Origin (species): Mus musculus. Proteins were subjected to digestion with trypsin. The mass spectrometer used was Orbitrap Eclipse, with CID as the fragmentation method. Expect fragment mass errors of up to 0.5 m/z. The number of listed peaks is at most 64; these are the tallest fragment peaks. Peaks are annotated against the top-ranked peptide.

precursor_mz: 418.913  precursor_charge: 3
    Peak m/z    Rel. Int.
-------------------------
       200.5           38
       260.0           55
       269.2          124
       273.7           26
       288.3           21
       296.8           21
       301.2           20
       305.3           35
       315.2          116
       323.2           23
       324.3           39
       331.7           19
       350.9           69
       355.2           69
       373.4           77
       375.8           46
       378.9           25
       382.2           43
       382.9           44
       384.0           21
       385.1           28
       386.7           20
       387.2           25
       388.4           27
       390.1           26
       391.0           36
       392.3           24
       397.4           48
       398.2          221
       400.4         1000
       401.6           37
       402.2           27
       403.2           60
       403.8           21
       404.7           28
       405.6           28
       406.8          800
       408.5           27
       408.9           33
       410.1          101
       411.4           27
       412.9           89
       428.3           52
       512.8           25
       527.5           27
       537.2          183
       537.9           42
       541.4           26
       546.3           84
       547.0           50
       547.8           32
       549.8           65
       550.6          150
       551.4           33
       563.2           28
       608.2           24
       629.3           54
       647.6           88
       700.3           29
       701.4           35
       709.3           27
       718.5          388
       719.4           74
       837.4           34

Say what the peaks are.
269.2 = y(5)++; 400.4 = y(4); 401.6 = y(4) isotope; 412.9 = p-H2O+++; 537.2 = y(5); 546.3 = b(2); 647.6 = b(3); 709.3 = y(7); 718.5 = b(4); 719.4 = b(4) isotope

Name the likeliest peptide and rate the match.
[TMTpro]-IQTAHPAGR
Match confidence: 99%

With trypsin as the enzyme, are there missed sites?
The peptide contains none.